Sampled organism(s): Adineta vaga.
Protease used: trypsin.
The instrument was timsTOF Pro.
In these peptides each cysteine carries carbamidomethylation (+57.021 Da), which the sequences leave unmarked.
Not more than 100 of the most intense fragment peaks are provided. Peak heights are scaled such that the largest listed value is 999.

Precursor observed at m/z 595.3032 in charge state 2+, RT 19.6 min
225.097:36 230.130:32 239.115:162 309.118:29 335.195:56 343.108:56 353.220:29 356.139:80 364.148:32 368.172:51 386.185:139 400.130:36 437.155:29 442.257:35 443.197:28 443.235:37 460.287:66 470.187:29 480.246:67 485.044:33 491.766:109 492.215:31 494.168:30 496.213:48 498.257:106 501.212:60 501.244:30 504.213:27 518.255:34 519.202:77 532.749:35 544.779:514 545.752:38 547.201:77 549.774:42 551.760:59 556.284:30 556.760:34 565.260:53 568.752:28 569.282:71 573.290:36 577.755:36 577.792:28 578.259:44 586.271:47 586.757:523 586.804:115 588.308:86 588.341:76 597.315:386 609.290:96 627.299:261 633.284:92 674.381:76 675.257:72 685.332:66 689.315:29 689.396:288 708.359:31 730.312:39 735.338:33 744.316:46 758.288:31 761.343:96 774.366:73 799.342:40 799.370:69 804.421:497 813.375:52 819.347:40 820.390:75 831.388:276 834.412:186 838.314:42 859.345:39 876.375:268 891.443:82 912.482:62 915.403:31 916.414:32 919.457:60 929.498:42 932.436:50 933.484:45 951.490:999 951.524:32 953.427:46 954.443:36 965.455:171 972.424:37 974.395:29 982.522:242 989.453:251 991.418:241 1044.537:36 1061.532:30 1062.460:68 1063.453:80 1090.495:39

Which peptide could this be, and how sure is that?
THFDTQSVVR
Confidence: 0.99

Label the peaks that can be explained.
239.115	b2
364.148	internal-FDT
368.172	b3-18
386.185	b3
460.287	y4
501.212	b4
544.779	y9(2+)
588.341	y5
689.396	y6
730.312	b6
799.342	b7-18
804.421	y7
916.414	b8
933.484	y8-18
951.490	y8
Probable second peptide in the scan: QACGFEYTSK, 2+, precursor 595.76. Ions: y3 335.195, y4 498.257, y5 627.299, y6 774.366, y7 831.388, y8 991.418, y9 1062.460